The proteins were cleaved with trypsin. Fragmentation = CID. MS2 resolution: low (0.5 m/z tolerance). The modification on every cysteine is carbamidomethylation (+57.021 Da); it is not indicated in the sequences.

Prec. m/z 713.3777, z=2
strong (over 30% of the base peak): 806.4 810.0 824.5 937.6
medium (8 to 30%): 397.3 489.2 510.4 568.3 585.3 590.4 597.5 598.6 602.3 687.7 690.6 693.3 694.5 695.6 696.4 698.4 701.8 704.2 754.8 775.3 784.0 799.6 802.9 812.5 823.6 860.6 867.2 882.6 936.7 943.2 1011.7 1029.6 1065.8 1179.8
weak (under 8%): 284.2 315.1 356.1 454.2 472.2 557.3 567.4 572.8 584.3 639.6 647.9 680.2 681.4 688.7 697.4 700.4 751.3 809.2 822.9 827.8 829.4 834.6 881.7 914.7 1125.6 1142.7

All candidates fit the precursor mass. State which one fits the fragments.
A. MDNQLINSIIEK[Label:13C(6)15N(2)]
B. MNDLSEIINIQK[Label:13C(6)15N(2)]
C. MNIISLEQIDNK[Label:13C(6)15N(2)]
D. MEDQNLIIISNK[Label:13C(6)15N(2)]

It's A: MDNQLINSIIEK[Label:13C(6)15N(2)].

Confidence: secure, 99%
Peak assignments: 284.2: y(2) | 397.3: y(3) | 472.2: b(4)-NH3 | 489.2: b(4) | 510.4: y(4) | 584.3: b(5)-H2O | 585.3: b(5)-NH3 | 590.4: y(10)++ | 597.5: y(5) | 598.6: y(5) isotope | 602.3: b(5) | 647.9: y(11)++ | 694.5: y(6)-NH3 | 698.4: b(6)-NH3 | 704.2: p-H2O++ | 824.5: y(7) | 829.4: b(7) | 937.6: y(8) | 1029.6: b(9) | 1065.8: y(9) | 1125.6: b(10)-NH3 | 1142.7: b(10) | 1179.8: y(10)